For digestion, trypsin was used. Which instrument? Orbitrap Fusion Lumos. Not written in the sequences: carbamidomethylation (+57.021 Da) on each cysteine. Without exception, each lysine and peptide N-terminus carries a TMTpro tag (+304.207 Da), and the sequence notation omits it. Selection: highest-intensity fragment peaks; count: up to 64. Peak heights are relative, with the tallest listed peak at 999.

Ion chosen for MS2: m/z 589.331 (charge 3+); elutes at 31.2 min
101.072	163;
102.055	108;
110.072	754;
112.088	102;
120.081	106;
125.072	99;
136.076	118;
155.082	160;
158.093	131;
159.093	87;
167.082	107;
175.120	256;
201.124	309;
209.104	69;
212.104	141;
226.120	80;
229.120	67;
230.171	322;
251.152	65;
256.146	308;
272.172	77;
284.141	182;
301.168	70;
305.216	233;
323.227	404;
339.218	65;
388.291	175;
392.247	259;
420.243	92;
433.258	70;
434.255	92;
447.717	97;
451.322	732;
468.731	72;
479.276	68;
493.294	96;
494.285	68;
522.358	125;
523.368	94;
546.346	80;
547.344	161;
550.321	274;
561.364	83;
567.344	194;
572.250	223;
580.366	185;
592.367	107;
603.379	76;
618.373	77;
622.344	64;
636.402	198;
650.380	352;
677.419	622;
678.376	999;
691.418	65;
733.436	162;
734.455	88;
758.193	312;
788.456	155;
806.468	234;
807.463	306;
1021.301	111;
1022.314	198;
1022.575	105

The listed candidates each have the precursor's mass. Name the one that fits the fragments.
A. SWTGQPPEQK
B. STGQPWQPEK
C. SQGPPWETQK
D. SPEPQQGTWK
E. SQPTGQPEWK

Option: B; peptide: STGQPWQPEK.

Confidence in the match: 0.99
Peak assignments:
101.072,imm. Q
102.055,imm. E
159.093,imm. W
305.216,whole tag
339.218,y3++
392.247,b1
451.322,y1
493.294,b2
550.321,b3
580.366,y2
650.380,a4
677.419,y3
678.376,b4
788.456,y4-NH3